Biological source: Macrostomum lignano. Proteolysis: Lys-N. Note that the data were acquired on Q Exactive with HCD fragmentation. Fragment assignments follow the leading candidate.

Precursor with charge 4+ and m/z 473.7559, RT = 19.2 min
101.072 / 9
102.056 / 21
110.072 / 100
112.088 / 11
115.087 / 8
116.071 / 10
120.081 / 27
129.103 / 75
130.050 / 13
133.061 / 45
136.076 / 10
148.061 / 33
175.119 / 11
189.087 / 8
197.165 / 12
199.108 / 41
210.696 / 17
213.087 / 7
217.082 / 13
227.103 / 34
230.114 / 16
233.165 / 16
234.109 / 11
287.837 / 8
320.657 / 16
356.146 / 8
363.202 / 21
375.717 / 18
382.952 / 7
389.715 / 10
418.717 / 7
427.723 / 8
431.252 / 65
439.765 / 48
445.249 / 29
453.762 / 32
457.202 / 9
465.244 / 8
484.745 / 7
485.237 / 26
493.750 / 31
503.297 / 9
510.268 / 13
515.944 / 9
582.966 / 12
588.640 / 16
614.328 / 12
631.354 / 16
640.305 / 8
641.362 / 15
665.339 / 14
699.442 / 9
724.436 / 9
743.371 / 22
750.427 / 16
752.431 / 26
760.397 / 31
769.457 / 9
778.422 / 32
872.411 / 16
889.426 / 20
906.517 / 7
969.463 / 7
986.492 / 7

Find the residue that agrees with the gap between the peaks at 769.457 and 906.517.
A difference of 137.060 is observed; it matches histidine (H), residue mass 137.059.

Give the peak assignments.
y1+ +N (133.061), y2+ +T (234.109), y4+ +RI (503.297), y5+ +Q (631.354), y6+ +E (760.397), y8+ +PE (986.492), y8++ (493.750), y14+++ (588.640), b6+ (769.457), b7+ +H (906.517), b7++ (453.762), b12+++ (515.944), y2-NH3+ (217.082), y5-NH3+ (614.328), y6-NH3+ (743.371), y7-NH3+ (872.411), y8-NH3+ (969.463), y8-H2O++ (484.745), y8-NH3++ (485.237), b6-NH3+ (752.431), b7-NH3++ (445.249), internal-PE-CO (199.108), internal-PE (227.103), internal-PEE (356.146), internal-PEEQR (640.305), imm(Q) (101.072), imm(E) (102.056), imm(H) (110.072), imm(R-NH3) (112.088)

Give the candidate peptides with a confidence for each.
KLIREEHPEEQRITN
Match probability: 99%

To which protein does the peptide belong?
SH3 domain-containing protein (BOX15_Mlig018154g1, A0A267GU25), residues 221 to 235; it is shared, with other genes numbering 2.

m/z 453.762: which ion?
The annotation at m/z 453.762 is b7++, which stands for the first 7 residues (KLIREEH), charge 2+.

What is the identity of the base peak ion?
m/z 110.072 is imm(H): the immonium ion of histidine.

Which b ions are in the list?
b6, b7 and b12.